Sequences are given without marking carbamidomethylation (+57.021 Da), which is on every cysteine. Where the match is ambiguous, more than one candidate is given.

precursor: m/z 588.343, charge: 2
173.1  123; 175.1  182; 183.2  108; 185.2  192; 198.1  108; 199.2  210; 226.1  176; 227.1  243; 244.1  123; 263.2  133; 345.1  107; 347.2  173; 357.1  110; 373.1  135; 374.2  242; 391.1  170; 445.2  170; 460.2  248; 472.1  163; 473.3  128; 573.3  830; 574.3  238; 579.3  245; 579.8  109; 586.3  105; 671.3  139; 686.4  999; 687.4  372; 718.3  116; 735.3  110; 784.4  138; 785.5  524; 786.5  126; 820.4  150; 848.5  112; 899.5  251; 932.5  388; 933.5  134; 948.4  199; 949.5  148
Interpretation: QDFVILLTAR - firm
Modifications: none; Calculated monoisotopic mass: 1174.6710 Da; Share of listed intensity explained: 67%; Cleavages seen: 7 of 9; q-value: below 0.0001; Protein match: FCP1 homology domain-containing protein (Tery_3107, Q10ZT4); Location: 48-57; Protein's organism: Trichodesmium erythraeum; Order taken from the database: Q1-D2, T8-A9
Assigned peaks: y1 (175.1), b2-H2O (226.1), b2-NH3 (227.1), b2 (244.1), y3 (347.2), b3-H2O (373.1), b3-NH3 (374.2), b3 (391.1), y4 (460.2), b4-H2O (472.1), y5 (573.3), y5 M+1 (574.3), precursor-H2O^2 (579.3), b5-NH3 (586.3), y6 (686.4), y6 M+1 (687.4), y7 (785.5), y7 M+1 (786.5), y8 (932.5), y8 M+1 (933.5)

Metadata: Source species: Trichodesmium erythraeum IMS101. Sample details: strain: IMS101. Proteins were digested with trypsin. Instrument | Orbitrap Fusion. Fragment tolerance: 0.5 m/z.